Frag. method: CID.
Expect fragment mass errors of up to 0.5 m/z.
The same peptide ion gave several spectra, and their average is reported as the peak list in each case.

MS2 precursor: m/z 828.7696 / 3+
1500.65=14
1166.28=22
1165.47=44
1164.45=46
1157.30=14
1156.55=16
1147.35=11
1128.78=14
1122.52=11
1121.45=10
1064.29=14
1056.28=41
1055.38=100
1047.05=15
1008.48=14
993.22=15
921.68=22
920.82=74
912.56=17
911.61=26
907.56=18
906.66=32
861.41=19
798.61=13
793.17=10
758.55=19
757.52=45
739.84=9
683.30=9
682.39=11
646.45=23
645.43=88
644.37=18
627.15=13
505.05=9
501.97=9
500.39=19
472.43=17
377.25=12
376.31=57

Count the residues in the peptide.
16 amino acid residues.

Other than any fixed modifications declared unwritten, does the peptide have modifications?
Yes, the peptide bears a TMT 6/10/11-plex tag on the N-terminus, carbamidomethylation on C4, carbamidomethylation on C9, a TMT 6/10/11-plex tag on K12 and a TMT 6/10/11-plex tag on K16.

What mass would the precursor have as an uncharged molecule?
2483.287 Da, calculated as (m/z − 1.00728) × 3.

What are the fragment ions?
y_1 +K(+229.16) 376.31 | y_4 +PGD 645.43 | y_5++ +K(+229.16) 501.97 | y_8++ +C(+57.02)NS 682.39 | y_13++ 993.22 | b_3 +(+229.16)-NGV 500.39 | b_6 +C(+57.02)SN 861.41 | b_7 +F 1008.48 | b_8 +L 1121.45 | b_12++ 920.82 | b_15++ +PGD 1055.38 | b_12-H2O++ 911.61 | a_3 472.43 | y_1 iso1 377.25 | y_4 iso1 646.45

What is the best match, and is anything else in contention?
- (+229.16)-NGVC(+57.02)SNFLC(+57.02)NSK(+229.16)PGDK(+229.16) | very high, 99%

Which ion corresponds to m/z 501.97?
At m/z 501.97 the ion is y_5++, which denotes the last 5 residues (KPGDK), charge 2+.